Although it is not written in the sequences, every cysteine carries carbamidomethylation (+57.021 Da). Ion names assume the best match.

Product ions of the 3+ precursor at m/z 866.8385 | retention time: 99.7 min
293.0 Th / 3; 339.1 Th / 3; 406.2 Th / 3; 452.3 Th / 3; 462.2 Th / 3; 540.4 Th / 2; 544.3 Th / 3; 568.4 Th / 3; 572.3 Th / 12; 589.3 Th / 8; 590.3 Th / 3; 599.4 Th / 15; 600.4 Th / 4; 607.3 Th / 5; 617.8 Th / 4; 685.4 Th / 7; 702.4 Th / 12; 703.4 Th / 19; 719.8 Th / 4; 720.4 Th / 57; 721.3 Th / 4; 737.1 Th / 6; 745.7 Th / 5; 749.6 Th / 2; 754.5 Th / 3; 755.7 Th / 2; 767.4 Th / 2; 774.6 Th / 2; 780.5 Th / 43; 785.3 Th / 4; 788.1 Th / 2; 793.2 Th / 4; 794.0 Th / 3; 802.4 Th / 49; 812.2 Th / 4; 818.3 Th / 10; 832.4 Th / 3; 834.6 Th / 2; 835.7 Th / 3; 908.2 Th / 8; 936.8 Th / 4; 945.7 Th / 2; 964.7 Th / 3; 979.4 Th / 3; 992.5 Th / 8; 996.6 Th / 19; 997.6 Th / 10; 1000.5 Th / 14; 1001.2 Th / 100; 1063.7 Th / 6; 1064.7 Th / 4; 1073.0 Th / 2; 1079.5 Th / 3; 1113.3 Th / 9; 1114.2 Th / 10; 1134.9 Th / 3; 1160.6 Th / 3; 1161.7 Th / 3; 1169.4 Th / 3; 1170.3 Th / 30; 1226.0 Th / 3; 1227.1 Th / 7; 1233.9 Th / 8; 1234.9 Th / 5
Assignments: b15^2+ at 802.4 | b22^3+ at 780.5 | y9 at 996.6 | y5 at 599.4 | b19^2+ at 1000.5 | y15^2+ at 818.3 | y9 isotope at 997.6 | b21^2+ at 1113.3 | b12 at 1233.9 | b10 at 1063.7 | b12 isotope at 1234.9 | b14^2+ at 745.7 | y5 isotope at 600.4 | b10 isotope at 1064.7 | b7 at 754.5 | b11 at 1134.9 | b9 at 964.7 | y7-18 at 767.4 | b8-17 at 834.6
Candidate peptides: {"GVLRINTPIVAVKQLPNGEPQIIE": "99%"}
Elemental formula: C117H200N32O34
Explained intensity: 36%
Bond coverage: 10 of 23
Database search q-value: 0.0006
Protein's organism: Schizosaccharomyces pombe
Measured neutral mass: 2597.494 Da

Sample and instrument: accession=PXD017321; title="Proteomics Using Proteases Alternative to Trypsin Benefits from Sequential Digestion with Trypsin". Organism(s): Schizosaccharomyces pombe OY26. The sample: strain: oy26; material: whole cell lysate; extract: in-gel digest with GluC. The digest was prepared with Glu-C. Instrument: LTQ Orbitrap Elite, CID. Fragment tolerance: 0.5 m/z.